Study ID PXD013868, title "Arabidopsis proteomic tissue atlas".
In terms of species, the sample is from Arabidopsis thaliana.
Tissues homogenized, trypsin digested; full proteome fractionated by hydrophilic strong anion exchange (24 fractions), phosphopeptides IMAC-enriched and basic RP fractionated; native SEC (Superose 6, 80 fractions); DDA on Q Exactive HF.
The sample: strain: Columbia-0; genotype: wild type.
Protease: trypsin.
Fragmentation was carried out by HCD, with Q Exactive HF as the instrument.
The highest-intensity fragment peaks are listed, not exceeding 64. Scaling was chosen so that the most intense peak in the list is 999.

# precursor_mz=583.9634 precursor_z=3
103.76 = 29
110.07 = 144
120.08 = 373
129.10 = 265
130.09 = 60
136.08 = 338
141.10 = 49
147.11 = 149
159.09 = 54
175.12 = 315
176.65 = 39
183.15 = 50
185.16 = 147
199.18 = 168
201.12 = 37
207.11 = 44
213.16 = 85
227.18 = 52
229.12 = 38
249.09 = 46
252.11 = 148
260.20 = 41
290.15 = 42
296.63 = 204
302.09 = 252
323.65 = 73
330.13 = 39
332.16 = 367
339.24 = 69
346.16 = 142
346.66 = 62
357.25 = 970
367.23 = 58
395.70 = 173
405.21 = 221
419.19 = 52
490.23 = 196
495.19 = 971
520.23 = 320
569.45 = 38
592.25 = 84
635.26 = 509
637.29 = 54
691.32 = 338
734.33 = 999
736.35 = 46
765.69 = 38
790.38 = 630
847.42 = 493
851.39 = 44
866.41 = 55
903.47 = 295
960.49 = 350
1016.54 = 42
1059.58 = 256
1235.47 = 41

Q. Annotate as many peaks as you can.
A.
  734.33 y6
  495.19 b4
  790.38 b7
  635.26 y5
  847.42 y7
  960.49 y8
  691.32 b6
  520.23 y4
  175.12 y1
  903.47 b8
  1059.58 y9
  405.21 y3
  296.63 b5²⁺
  395.70 b7²⁺
  199.18 internal II-CO
  252.11 b2
  185.16 internal VI-CO
  110.07 H immonium
  346.16 b6²⁺
  213.16 internal VI
  592.25 b5
  227.18 internal II
  330.13 internal VDD

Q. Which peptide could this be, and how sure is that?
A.
- NHENPVVIIVDDTER, very strong, 99%

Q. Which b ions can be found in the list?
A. b2, b4, b5, b6, b7 and b8.

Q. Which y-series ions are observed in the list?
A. y1, y3, y4, y5, y6, y7, y8 and y9.

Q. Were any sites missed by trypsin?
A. No site was missed.